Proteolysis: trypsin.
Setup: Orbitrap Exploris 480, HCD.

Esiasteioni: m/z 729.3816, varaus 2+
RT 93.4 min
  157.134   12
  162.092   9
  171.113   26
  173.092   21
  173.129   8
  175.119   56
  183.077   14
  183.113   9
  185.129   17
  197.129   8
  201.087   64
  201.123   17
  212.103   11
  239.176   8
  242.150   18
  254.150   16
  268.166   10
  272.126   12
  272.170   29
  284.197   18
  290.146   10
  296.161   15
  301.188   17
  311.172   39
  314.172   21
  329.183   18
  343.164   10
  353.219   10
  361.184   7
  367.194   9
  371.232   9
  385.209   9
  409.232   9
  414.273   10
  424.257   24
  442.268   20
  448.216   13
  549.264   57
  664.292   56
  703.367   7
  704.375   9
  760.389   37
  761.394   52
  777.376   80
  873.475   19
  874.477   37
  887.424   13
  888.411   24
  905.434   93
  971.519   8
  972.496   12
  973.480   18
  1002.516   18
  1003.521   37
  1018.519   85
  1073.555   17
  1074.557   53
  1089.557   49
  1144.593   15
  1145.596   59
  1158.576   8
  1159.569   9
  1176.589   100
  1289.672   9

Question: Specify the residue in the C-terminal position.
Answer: R = arginine.

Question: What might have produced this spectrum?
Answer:
1) EAIAAEIGFFHPR, probability 99%

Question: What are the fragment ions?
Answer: y1 at 175.119, y2 at 272.170, y3 at 409.232, y5 at 703.367, y6 at 760.389, y7 at 873.475, y8 at 1002.516, y9 at 1073.555, y10 at 1144.593, b2 at 201.087, b3 at 314.172, b4 at 385.209, b2-H2O at 183.077, b3-H2O at 296.161, a2 at 173.092, internal AAE at 272.126

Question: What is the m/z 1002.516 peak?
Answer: The signal at m/z 1002.516 is annotated y8: the last 8 residues (EIGFFHPR), charge 1+.

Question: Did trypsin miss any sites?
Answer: There are none.

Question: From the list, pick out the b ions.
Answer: b2, b3 and b4.

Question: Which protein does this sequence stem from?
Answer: Apolipophorins (A0A8R2AHC4), residues 2205 to 2217; it is shared, with other genes numbering 2.